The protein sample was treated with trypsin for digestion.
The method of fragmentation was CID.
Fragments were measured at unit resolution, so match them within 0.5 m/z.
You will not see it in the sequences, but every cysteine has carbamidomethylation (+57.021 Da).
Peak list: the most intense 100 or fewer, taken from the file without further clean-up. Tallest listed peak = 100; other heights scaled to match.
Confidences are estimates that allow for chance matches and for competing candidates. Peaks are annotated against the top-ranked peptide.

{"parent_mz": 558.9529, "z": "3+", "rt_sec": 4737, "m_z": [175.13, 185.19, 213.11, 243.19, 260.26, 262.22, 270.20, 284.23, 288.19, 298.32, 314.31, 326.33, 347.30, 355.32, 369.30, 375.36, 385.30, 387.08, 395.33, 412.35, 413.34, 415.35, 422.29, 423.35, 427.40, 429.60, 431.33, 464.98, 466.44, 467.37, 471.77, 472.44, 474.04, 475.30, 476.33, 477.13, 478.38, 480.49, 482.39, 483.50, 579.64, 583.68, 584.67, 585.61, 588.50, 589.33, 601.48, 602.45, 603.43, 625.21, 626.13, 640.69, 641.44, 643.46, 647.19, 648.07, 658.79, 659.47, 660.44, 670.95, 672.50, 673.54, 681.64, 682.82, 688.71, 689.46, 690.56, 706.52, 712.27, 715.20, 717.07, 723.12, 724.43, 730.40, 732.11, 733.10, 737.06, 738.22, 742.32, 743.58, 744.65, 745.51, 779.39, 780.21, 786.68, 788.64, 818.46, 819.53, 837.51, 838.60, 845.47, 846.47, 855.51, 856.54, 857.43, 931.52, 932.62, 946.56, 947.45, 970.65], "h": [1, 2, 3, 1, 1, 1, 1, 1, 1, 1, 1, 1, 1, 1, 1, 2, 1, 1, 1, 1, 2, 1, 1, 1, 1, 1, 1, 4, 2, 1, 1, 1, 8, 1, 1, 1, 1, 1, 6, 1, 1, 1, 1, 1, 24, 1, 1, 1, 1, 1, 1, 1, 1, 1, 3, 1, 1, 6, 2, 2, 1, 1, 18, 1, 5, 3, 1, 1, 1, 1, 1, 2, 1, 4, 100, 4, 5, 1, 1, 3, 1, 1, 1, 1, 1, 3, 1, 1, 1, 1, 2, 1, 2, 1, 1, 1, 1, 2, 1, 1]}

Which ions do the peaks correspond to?
474.04 -> y4; 732.11 -> y6; 588.50 -> y10^2+; 681.64 -> y11^2+; 788.64 -> y13^2+; 213.11 -> b2; 185.19 -> a2; 733.10 -> y6 M+1

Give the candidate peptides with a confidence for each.
VITWGETREEAIDR [98%]

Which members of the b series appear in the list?
b2.

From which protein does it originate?
Acetyl-CoA carboxylase biotin carboxylase subunit (B9G79_00425, A0A1Z3N3U8, Bdellovibrio bacteriovorus), residues 391 to 404.